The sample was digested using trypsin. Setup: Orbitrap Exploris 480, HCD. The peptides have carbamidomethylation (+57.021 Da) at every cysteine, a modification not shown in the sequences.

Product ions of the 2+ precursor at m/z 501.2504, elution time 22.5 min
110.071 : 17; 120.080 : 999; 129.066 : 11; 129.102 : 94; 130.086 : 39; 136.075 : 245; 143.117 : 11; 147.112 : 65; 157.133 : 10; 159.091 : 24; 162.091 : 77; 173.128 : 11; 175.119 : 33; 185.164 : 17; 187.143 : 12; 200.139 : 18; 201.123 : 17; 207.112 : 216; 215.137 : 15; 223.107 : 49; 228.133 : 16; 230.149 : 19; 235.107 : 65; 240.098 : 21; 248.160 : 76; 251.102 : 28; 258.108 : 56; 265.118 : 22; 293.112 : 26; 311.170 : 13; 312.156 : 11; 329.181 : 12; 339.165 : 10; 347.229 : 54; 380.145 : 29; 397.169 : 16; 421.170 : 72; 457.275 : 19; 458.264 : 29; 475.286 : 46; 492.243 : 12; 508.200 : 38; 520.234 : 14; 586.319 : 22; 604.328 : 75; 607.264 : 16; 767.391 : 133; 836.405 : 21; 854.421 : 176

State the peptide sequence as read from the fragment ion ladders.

Precursor record: m/z 501.2504 | charge 2+ | neutral mass 1000.486 Da.

Start at 19.018 (water plus a proton) and follow the y series from the C-terminus:
y1 147.112: +128.094 = K
y2 248.160: +101.048 = T
y3 347.229: +99.069 = V
y4 475.286: +128.057 = Q
y5 604.328: +129.042 = E
y6 767.391: +163.063 = Y
y7 854.421: +87.030 = S
The gap from the last y ion to the whole peptide (MH+) is 147.07, which corresponds to F

matched_peptide = FSYEQVTK; calculated_mass = 1000.487 Da.

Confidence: 0.99
Ion assignments: immonium F (120.080), immonium Y (136.075), a2 (207.112), y7 (854.421), y6 (767.391), y1-H2O (129.102), y2 (248.160), y5 (604.328), int(YEQ) (421.170), b2 (235.107), y1 (147.112), int(EQ) (258.108), y3 (347.229), int(SY-CO) (223.107), y4 (475.286), y1-NH3 (130.086), int(SYEQ) (508.200), int(SYE) (380.145), int(SY) (251.102), int(YE) (293.112), int(YE-CO) (265.118), y5-H2O (586.319), int(EQ-H2O) (240.098), y7-H2O (836.405), y2-H2O (230.149), y4-H2O (457.275), int(QV-CO) (200.139), int(VT) (201.123), int(QV) (228.133), int(QVT-H2O) (311.170), parent-H2O^2+ (492.243), int(QVT) (329.181), int(VT-CO) (173.128)